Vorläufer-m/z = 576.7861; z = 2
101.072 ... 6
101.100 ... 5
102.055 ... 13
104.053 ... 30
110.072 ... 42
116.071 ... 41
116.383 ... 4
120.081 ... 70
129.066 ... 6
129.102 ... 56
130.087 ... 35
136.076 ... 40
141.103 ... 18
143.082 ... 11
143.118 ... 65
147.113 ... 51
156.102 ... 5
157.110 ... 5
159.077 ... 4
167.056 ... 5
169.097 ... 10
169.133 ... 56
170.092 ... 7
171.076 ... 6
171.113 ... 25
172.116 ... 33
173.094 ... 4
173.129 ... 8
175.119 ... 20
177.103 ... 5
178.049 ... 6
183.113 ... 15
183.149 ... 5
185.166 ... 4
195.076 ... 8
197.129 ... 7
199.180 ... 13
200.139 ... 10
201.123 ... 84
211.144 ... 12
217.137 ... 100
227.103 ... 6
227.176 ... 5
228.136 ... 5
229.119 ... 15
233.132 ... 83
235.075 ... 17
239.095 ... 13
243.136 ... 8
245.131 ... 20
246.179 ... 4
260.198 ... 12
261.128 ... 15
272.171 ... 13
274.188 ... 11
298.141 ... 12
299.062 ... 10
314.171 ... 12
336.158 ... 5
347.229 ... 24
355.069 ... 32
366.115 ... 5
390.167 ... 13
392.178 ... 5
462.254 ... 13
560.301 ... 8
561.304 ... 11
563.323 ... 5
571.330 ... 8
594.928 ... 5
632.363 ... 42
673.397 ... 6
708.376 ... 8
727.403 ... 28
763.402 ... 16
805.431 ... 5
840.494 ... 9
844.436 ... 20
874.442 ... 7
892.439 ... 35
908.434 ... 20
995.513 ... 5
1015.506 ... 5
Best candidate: M[+15.9949]IEMGIDSLK - firm, 99%
Chemical formula: C48H85N11O17S2 | Mass error: +0.9 ppm | Backbone bonds with an ion: 7 of 9 | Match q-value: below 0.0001 | Residues whose order the peaks leave open: M1-I2, G5-I6
Annotated peaks:
E immonium: 102.06
M immonium: 104.05
y1-H2O: 129.10
y1-NH3: 130.09
y1: 147.11
b2-CH4SO: 197.13
a2: 233.13
y2: 260.20
b2: 261.13
y3: 347.23
b3: 390.17
y4: 462.25
y6: 632.36
y7: 763.40
y8-H2O: 874.44
y8: 892.44

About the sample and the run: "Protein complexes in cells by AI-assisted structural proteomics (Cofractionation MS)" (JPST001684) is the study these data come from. organism=Bacillus subtilis subsp. subtilis str. 168. Sample details: strain: 168. The peptides result from digestion with trypsin. The peptides were measured on Q Exactive.